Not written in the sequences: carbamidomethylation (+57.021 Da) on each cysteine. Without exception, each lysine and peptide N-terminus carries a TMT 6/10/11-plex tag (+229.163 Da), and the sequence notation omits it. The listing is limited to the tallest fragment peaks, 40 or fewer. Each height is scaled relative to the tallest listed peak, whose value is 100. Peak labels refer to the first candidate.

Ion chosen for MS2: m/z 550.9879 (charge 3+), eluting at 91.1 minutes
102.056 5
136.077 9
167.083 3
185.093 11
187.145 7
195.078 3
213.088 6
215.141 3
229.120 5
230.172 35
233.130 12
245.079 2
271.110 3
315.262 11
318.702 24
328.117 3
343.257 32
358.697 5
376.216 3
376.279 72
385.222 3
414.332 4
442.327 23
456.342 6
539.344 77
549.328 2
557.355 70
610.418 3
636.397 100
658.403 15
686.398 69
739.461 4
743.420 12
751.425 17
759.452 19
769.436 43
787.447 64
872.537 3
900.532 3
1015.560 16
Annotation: y1 +K 376.279 | y2 +Y 539.344 | y3 +P 636.397 | y3^2 318.702 | y4 +D 751.425 | y4^2 376.216 | b1 +L 343.257 | b2 +V 442.327 | b3 +D 557.355 | b4 +E 686.398 | b5 +T 787.447 | b6 +I 900.532 | b7 +D 1015.560 | b5-H2O 769.436 | a1 315.262 | a2 414.332 | a4 658.403 | a5 759.452 | a6 872.537 | internal DP-CO 185.093 | internal TI-CO 187.145 | internal DP 213.088 | internal TI 215.141 | internal ID 229.120 | internal DE 245.079 | immonium E 102.056 | immonium Y 136.077 | tag ion 230.172
Best candidate: LVDETIDPYK - 0.99
Molecular formula: C70[13C]8H125N13[15N]2O23
Calculated mass: 1649.9282 Da
Mass error: +8.3 ppm
Intensity explained: 93%
Measured neutral mass: 1649.942 Da
Order taken from the database: none

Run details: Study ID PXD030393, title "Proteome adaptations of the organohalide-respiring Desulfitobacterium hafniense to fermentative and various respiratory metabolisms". Source organism: Desulfitobacterium hafniense DCB-2. Proteins were cut into peptides with trypsin. The measurements used Orbitrap Fusion Lumos as the mass spectrometer and HCD for fragmentation.